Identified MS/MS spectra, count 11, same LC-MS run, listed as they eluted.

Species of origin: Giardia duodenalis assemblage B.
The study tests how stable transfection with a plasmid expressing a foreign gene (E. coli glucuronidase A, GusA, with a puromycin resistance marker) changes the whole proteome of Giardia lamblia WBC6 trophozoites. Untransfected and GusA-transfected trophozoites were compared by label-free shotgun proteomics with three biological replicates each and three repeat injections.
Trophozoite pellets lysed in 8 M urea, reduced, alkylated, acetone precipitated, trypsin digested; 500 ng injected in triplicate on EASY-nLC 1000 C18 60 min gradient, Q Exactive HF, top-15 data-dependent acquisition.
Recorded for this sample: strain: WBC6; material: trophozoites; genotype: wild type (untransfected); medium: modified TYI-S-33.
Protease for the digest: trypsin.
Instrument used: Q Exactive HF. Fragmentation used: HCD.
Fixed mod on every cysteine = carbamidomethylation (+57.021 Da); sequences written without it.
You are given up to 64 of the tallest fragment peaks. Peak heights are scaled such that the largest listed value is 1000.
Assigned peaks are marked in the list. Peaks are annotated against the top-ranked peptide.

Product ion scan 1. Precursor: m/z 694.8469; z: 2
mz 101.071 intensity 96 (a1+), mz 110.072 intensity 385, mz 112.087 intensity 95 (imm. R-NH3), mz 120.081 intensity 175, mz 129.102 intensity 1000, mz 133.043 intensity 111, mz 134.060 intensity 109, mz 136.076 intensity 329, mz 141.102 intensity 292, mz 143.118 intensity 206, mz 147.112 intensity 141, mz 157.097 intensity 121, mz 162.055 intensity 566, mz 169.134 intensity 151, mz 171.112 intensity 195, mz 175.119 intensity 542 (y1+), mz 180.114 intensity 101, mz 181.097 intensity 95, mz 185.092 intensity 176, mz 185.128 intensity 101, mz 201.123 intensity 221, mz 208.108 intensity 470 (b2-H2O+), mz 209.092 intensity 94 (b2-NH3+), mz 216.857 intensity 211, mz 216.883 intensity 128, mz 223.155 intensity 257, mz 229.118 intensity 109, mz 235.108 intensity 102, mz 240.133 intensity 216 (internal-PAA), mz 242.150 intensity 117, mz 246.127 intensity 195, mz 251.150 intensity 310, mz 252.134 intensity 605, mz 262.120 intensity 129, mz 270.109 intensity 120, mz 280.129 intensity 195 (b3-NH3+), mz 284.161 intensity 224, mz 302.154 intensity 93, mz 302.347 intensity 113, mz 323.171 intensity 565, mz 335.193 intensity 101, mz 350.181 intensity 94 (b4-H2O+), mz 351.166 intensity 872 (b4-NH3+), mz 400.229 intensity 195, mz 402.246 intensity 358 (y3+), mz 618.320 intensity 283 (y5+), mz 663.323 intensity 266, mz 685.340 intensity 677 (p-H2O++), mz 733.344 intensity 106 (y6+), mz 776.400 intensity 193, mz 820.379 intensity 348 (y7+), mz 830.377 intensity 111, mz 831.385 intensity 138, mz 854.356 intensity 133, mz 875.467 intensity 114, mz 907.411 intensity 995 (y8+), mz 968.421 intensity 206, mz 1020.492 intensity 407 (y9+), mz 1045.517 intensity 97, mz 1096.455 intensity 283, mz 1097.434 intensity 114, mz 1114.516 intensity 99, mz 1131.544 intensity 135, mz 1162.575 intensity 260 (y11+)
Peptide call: QPAALSSDTDLNR via the M+1 peak, 99%

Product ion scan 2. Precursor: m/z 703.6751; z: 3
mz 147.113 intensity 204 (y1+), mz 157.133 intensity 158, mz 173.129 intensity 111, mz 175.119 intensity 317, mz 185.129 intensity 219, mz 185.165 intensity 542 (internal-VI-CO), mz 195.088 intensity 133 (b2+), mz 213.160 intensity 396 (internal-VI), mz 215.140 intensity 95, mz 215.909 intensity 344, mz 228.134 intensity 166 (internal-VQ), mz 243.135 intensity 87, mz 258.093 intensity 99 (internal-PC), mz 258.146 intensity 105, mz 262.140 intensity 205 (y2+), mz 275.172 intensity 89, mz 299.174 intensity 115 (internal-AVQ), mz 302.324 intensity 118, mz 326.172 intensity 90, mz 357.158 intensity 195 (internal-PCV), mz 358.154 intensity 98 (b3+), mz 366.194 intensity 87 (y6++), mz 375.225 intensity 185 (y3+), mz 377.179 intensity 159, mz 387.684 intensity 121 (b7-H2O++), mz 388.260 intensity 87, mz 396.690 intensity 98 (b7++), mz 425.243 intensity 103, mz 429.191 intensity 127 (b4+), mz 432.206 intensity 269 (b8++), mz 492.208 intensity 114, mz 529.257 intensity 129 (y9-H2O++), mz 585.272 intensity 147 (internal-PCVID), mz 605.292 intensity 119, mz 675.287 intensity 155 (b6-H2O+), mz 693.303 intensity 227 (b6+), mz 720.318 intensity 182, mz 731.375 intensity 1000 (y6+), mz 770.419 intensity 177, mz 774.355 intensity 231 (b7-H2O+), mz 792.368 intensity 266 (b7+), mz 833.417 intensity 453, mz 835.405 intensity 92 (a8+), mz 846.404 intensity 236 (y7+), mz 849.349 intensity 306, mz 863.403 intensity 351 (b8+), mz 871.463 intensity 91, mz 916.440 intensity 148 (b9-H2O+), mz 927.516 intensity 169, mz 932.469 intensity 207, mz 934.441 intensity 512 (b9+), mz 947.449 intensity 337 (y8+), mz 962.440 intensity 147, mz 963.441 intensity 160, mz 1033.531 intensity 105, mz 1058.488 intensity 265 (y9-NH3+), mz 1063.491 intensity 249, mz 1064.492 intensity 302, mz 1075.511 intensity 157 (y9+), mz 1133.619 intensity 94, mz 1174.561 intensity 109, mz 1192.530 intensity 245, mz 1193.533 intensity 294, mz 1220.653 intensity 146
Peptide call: GHYAYTVAAVQTDPCVIDK via the M+1 peak, 99%

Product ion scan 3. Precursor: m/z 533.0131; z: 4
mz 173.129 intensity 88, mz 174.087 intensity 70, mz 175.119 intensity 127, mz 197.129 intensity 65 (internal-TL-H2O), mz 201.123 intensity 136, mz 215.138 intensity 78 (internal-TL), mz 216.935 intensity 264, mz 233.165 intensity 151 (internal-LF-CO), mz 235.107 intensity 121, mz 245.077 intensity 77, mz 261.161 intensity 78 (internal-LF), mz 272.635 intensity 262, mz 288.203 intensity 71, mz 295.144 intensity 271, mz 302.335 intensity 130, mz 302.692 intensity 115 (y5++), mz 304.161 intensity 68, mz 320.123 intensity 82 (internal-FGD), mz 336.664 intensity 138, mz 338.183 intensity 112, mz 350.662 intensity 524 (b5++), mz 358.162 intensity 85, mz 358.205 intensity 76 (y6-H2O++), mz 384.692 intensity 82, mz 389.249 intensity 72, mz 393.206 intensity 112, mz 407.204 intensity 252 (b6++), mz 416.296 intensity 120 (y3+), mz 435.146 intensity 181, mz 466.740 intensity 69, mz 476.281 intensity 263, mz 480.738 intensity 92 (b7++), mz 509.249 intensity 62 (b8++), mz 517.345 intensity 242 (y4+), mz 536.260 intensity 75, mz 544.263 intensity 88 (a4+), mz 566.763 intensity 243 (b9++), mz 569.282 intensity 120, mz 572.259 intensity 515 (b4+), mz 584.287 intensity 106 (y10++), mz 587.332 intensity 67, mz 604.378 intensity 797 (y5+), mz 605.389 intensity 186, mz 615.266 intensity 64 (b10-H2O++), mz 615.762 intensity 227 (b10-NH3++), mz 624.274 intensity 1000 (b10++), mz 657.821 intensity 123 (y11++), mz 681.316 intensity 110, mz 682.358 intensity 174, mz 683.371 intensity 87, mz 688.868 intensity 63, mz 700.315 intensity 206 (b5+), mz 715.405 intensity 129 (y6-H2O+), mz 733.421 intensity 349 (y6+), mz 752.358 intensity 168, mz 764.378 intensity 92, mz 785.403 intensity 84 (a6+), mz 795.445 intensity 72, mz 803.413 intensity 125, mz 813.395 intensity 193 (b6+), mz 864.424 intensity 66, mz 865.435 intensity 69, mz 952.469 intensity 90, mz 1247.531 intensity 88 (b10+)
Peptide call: DRYHQLFGDDFESTLRK via the M+2 peak, 99%

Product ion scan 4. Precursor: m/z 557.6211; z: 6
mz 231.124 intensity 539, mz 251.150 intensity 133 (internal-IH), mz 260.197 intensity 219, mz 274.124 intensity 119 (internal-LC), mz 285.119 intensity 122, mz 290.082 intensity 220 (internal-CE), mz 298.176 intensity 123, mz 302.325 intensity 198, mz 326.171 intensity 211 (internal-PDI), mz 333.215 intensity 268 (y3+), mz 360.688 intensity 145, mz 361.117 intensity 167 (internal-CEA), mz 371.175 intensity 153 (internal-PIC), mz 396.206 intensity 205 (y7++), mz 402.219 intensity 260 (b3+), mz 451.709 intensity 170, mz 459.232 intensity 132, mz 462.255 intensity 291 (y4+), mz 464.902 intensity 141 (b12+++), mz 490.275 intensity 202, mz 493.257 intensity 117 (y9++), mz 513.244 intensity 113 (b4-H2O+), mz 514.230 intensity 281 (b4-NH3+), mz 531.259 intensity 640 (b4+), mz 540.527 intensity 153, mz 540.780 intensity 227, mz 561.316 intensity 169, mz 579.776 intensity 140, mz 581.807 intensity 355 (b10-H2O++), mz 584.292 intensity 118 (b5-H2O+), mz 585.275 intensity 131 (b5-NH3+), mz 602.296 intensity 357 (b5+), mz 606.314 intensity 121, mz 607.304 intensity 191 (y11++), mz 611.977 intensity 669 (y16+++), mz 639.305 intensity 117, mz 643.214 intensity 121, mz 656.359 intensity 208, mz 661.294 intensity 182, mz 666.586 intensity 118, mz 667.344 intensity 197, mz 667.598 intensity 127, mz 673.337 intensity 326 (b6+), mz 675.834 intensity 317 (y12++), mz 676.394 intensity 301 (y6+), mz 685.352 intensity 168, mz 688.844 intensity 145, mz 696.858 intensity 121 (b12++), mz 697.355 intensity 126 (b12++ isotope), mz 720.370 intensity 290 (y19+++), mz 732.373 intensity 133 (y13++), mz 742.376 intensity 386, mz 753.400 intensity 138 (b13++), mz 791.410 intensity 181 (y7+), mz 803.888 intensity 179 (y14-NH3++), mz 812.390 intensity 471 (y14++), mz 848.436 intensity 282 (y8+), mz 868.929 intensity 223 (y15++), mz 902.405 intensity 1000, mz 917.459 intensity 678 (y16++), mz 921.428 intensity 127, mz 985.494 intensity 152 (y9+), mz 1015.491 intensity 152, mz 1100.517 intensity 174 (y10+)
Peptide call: KLCEAALEKHPDIPICIHLDHGDTLESVK via the M+2 peak, 99%

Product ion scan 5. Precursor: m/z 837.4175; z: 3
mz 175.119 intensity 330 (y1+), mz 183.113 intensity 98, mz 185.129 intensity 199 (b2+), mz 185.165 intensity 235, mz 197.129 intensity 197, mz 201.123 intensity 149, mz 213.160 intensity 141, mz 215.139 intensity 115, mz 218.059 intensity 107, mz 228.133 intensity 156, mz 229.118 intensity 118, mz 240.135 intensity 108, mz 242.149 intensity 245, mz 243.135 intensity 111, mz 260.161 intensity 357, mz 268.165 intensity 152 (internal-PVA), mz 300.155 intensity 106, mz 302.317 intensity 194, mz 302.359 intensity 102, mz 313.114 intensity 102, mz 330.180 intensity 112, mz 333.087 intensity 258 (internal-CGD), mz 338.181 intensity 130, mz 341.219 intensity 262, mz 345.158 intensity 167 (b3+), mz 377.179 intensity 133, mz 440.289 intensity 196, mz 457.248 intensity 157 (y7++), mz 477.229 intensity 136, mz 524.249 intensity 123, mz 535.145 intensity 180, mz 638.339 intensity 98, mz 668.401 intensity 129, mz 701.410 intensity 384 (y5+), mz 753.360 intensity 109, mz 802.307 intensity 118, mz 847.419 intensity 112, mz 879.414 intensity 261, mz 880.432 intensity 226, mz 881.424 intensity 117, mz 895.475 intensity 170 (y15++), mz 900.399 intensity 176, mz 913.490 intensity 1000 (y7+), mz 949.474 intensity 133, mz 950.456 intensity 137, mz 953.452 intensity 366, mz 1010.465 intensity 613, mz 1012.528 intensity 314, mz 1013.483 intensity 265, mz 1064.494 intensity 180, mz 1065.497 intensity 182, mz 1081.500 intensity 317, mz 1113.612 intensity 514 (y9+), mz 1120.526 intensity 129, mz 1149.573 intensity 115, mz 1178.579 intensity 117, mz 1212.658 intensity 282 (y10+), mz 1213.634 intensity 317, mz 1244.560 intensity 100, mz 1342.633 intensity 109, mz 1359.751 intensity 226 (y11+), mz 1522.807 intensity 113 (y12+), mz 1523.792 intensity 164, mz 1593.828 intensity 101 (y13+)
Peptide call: ALCGDSDPVAYFVTVPDHLYLR via the M+2 peak, 99%

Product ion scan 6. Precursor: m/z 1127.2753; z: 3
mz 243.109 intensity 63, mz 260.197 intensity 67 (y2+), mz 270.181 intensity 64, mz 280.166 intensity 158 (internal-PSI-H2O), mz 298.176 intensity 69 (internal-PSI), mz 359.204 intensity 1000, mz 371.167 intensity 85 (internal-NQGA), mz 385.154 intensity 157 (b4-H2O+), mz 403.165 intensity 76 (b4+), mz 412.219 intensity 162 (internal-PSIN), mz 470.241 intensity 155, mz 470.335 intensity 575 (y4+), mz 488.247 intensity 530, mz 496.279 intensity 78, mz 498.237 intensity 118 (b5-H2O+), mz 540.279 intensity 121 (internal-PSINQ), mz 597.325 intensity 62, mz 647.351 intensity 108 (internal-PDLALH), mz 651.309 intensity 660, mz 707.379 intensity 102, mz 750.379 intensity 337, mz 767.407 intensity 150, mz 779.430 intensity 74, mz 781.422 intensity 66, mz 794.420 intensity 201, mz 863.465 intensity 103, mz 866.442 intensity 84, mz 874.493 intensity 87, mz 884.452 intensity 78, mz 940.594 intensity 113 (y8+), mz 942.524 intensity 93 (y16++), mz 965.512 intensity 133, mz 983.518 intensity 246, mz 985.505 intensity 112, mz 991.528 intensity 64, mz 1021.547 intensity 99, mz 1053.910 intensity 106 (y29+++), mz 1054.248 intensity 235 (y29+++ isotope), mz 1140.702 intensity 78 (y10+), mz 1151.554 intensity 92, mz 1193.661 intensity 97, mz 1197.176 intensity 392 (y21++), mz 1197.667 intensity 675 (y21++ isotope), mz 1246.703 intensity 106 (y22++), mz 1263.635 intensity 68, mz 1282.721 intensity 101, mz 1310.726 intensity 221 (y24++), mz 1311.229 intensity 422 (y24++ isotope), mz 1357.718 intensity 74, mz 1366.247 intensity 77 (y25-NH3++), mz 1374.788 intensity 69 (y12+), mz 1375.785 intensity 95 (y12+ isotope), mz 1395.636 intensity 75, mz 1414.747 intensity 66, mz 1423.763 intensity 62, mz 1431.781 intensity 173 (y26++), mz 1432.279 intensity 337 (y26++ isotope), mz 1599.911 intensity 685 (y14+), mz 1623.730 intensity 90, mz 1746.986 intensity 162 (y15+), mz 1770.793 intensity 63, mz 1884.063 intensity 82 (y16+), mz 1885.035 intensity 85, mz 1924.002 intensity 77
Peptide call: MSPSINQGAVPDLALHFPQSFTVTQLQPLIK via the M+2 peak, 85% or something unlisted, 15%

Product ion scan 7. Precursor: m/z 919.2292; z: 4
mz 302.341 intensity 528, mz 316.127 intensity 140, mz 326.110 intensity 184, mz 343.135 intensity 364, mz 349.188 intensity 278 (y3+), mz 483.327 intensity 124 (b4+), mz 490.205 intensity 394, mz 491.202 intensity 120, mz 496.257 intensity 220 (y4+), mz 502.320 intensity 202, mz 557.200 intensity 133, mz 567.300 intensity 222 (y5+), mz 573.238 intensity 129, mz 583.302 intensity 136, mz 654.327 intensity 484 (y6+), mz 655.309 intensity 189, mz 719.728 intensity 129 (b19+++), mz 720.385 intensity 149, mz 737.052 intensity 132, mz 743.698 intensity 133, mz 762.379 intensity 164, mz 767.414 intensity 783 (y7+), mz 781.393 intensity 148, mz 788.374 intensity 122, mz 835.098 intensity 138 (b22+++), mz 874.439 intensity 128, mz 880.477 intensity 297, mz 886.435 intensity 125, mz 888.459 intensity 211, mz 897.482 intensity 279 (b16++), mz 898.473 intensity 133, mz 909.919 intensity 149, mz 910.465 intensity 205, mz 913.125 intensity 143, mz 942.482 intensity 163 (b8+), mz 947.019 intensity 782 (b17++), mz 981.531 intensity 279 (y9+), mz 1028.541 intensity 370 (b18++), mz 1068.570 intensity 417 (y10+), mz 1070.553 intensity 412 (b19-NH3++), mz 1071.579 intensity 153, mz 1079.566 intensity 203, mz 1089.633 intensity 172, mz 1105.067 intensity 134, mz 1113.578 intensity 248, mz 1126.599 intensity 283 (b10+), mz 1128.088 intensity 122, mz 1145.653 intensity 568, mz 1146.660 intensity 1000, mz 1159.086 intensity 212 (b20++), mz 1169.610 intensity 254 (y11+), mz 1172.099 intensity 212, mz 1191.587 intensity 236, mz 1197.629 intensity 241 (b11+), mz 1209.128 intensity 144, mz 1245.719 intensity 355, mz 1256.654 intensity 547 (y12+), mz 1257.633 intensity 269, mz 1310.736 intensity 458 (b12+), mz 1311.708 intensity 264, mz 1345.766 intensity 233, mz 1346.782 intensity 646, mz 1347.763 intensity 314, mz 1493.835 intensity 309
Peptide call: KQLLSEQDLAALKPEEVYTCVSTSTILSAFMAK via the M+2 peak, 99%

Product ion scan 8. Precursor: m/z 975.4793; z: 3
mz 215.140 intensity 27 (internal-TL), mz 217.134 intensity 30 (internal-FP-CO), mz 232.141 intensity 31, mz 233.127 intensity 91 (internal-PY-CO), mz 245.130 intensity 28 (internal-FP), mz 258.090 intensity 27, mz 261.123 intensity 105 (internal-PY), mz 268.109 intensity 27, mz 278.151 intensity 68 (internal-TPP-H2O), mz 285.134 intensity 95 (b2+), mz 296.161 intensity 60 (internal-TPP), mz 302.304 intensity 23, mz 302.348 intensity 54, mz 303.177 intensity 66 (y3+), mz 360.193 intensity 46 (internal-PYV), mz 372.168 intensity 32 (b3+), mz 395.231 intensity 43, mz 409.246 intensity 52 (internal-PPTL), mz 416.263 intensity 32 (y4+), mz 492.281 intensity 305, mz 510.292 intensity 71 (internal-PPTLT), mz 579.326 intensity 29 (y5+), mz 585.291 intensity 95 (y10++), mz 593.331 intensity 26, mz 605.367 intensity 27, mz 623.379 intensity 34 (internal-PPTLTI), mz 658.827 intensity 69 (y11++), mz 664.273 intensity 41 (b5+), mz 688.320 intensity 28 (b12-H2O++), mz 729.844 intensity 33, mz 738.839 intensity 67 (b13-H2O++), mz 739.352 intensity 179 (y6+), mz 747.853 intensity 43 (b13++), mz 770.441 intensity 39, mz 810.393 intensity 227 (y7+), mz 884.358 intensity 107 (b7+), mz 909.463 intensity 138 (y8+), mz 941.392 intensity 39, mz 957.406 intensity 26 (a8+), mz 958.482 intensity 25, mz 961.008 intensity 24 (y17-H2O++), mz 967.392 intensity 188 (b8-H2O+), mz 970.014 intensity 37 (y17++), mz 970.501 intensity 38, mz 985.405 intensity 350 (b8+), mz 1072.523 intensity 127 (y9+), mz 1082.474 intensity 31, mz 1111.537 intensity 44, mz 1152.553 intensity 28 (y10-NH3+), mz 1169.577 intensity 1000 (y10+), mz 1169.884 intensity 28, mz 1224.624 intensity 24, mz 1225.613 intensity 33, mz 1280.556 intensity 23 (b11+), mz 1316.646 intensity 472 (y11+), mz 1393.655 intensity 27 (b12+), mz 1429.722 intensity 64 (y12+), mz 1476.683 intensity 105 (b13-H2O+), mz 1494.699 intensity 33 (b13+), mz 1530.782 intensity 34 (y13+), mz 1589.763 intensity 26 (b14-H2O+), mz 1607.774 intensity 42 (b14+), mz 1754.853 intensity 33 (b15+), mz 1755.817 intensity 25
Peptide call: FHSYEGYTPPTLTIFPYVACYLGAR via the M+1 peak, 99%

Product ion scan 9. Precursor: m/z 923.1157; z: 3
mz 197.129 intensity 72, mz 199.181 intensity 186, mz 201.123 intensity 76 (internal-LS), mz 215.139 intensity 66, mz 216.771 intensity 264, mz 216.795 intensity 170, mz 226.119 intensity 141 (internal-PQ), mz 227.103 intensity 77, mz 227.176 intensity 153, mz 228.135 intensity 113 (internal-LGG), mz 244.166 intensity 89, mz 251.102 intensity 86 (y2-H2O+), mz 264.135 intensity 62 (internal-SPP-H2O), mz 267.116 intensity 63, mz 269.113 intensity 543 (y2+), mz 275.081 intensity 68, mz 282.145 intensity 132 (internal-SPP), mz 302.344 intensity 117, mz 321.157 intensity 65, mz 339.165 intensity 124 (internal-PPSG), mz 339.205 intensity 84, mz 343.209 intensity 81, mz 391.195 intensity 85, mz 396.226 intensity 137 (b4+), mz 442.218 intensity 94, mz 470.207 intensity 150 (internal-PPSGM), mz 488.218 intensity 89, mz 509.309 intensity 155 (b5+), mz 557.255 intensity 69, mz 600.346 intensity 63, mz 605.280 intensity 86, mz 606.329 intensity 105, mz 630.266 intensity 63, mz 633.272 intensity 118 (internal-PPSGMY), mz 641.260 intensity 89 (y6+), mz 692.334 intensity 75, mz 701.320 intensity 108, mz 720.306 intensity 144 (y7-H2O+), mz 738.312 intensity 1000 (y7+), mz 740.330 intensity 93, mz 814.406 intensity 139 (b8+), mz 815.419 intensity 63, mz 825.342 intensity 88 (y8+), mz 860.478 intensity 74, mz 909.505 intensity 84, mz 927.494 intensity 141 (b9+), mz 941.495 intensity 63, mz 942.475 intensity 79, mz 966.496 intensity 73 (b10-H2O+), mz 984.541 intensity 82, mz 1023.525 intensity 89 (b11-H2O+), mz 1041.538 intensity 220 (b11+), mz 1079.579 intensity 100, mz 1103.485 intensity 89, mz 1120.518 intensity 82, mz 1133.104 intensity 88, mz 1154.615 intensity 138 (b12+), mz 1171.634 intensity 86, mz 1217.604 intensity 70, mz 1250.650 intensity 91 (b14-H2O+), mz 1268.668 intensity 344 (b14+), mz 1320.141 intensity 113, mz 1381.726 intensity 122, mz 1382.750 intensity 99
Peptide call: LGPQLSSMLGGLGGLFGGGGANSPPSGMYS via the M+1 peak, 90%

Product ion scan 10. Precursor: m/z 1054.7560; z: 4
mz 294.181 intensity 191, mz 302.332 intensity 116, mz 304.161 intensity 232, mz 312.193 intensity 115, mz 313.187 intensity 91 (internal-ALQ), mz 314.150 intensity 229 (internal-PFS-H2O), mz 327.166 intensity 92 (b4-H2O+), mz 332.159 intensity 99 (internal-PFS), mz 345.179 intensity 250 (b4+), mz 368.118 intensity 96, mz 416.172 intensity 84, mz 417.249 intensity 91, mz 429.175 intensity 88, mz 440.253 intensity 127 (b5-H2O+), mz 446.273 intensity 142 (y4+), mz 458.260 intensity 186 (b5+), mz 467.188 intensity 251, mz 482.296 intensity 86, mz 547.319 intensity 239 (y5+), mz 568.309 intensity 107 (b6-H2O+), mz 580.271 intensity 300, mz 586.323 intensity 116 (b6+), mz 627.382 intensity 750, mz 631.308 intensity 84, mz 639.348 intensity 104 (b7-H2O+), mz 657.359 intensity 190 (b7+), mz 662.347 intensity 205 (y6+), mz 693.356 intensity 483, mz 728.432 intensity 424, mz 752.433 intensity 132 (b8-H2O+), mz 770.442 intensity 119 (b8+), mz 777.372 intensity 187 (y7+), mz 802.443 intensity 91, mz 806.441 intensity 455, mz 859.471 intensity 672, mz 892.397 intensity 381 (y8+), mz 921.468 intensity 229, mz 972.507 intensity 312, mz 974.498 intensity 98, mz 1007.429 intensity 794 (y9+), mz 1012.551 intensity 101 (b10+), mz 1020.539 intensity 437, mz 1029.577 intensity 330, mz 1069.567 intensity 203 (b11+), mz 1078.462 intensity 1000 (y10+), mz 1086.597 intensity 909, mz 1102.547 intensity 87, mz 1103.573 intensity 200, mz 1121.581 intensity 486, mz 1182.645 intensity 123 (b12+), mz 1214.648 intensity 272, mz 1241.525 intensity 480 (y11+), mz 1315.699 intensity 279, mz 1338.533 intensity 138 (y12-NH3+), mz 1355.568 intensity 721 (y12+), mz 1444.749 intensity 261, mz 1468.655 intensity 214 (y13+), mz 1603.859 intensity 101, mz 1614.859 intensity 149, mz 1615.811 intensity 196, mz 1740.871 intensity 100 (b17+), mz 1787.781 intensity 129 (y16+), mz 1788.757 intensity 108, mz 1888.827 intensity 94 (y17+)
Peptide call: SSVALQALQNGISNLEDPFSIAATGDFINYADDDDTSIAR via the M+1 peak, 95%

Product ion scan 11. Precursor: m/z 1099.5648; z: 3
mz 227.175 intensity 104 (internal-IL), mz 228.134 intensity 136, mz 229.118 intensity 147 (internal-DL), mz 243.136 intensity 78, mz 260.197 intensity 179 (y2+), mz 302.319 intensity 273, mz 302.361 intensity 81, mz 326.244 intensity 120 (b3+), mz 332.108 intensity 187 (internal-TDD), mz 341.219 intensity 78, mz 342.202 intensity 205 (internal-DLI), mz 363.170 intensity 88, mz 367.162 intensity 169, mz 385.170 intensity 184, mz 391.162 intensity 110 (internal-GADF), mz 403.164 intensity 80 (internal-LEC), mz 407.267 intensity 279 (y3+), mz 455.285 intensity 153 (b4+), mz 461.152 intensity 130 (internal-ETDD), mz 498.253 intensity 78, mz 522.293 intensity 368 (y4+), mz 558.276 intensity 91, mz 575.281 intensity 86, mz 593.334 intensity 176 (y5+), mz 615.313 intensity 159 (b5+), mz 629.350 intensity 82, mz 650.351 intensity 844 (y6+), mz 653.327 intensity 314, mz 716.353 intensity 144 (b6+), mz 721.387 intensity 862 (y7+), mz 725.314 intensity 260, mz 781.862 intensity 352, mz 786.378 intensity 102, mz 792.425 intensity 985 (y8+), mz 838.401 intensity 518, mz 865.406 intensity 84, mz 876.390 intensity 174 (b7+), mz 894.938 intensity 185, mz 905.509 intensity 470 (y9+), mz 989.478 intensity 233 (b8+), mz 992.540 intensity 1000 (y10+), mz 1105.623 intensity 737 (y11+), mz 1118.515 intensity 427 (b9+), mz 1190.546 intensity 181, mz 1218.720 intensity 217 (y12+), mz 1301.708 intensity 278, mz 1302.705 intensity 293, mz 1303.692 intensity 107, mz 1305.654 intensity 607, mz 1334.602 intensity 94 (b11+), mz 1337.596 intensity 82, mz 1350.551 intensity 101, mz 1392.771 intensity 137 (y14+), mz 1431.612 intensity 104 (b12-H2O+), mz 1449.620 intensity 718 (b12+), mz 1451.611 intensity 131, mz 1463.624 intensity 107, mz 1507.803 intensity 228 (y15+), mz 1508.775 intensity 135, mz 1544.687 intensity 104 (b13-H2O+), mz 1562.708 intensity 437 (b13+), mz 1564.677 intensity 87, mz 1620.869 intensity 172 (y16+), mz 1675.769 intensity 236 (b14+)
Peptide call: VILECTCLETDDLIIDSSLLSLAAGADFIK via the M+1 peak, 99%